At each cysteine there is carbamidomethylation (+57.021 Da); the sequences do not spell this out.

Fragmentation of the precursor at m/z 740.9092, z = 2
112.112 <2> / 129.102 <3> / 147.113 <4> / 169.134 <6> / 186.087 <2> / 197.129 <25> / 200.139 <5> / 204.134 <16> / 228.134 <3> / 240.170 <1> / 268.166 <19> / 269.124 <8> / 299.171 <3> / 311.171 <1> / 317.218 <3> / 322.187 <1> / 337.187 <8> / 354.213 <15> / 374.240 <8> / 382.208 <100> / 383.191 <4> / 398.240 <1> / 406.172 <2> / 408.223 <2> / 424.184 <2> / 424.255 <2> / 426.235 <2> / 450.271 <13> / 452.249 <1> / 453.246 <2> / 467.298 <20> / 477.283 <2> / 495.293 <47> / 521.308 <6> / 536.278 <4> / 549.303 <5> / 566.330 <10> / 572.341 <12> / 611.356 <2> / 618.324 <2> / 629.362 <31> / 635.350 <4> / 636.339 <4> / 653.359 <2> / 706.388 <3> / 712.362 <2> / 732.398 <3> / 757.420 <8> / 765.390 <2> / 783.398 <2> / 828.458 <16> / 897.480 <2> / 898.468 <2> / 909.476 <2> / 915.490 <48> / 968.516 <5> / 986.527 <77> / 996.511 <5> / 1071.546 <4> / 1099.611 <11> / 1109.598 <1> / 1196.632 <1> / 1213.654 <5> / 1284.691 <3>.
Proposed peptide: (+26.02)-LGANIASAQGPTGLGK 85%
Calculated mass: 1479.8045 Da
Mass error: -0.5 ppm
Intensity explained: 88%
Bonds covered: 13 of 15
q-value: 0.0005
Protein match: Photosystem II CP43 reaction center protein (psbC, P09193)
Position in protein: 311-326
Observed mass: 1479.804 Da
Annotation:
112.112 <2> [a1] / 129.102 <3> [y1-H2O] / 147.113 <4> [y1] / 169.134 <6> [a2] / 186.087 <2> [internal-AN] / 197.129 <25> [b2] / 200.139 <5> [internal-NI-CO] / 204.134 <16> [y2] / 228.134 <3> [internal-NI] / 240.170 <1> [a3] / 268.166 <19> [b3] / 269.124 <8> [?] / 299.171 <3> [internal-ANI] / 311.171 <1> [?] / 317.218 <3> [y3] / 322.187 <1> [?] / 337.187 <8> [?] / 354.213 <15> [a4] / 374.240 <8> [y4] / 382.208 <100> [b4] / 383.191 <4> [?] / 398.240 <1> [?] / 406.172 <2> [?] / 408.223 <2> [?] / 424.184 <2> [?] / 424.255 <2> [?] / 426.235 <2> [internal-PTGLG] / 450.271 <13> [?] / 452.249 <1> [?] / 453.246 <2> [?] / 467.298 <20> [a5] / 477.283 <2> [b5-H2O] / 495.293 <47> [b5] / 521.308 <6> [?] / 536.278 <4> [?] / 549.303 <5> [b6-NH3] / 566.330 <10> [b6] / 572.341 <12> [y6] / 611.356 <2> [y7-H2O] / 618.324 <2> [?] / 629.362 <31> [y7] / 635.350 <4> [b7-H2O] / 636.339 <4> [b7-NH3] / 653.359 <2> [b7] / 706.388 <3> [b8-H2O] / 712.362 <2> [?] / 732.398 <3> [prec-NH3++] / 757.420 <8> [y8] / 765.390 <2> [?] / 783.398 <2> [?] / 828.458 <16> [y9] / 897.480 <2> [y10-H2O] / 898.468 <2> [y10-NH3] / 909.476 <2> [b10] / 915.490 <48> [y10] / 968.516 <5> [y11-H2O] / 986.527 <77> [y11] / 996.511 <5> [?] / 1071.546 <4> [?] / 1099.611 <11> [y12] / 1109.598 <1> [?] / 1196.632 <1> [y13-NH3] / 1213.654 <5> [y13] / 1284.691 <3> [y14].

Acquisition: The sample was sourced from Synechocystis sp. PCC 6803 substr. GT-I. The sample: strain: PCC 6803 substrain GT-I; material: cells; medium: BG-11; setting: turbidostat photobioreactor, artificial day-night light regime, 7% CO2. Enzyme: trypsin. Spectra were recorded on Q Exactive HF using HCD fragmentation.